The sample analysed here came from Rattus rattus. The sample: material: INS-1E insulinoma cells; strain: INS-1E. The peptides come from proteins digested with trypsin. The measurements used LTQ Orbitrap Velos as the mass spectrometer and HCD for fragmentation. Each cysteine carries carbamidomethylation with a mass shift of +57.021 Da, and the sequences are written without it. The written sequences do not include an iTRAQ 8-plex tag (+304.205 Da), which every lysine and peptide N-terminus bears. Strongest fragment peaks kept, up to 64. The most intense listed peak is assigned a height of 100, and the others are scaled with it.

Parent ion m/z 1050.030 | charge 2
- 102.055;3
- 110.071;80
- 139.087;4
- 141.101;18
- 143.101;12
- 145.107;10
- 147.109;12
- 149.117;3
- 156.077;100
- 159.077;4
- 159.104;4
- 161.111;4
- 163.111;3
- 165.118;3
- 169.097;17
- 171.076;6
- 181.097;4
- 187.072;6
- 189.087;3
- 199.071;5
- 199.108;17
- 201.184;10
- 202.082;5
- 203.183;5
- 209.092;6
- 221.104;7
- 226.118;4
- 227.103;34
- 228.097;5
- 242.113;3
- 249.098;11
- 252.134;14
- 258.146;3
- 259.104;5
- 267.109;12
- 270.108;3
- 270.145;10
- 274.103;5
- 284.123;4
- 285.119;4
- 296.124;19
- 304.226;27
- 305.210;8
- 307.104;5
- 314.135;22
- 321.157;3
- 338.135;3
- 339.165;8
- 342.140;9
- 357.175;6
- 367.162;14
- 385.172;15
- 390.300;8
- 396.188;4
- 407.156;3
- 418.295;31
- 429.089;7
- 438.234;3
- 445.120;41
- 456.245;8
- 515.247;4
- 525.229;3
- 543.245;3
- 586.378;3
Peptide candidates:
#1 LPATSGEPESAVISNGEH - 90%
Modified residues: only the fixed ones; Elemental formula: C82[13C]7H143N24[15N]O33; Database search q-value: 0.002; Protein match: Hydroxymethylglutaryl-CoA synthase, cytoplasmic (Hmgcs1, P17425); Protein positions: 503-520
Peak labels:
102.055 immonium E
110.071 immonium H
156.077 y1
252.134 internal-PAT-H2O
258.146 internal-SAV
259.104 internal-SNG
267.109 y2-H2O
270.145 internal-PAT
274.103 internal-SGE
284.123 internal-GEP
285.119 y2
296.124 internal-PES-H2O
305.210 cleaved tag
314.135 internal-PES
342.140 y3
357.175 internal-PATS
385.172 internal-PESA
390.300 a1
418.295 b1
543.245 internal-PATSGE
586.378 b3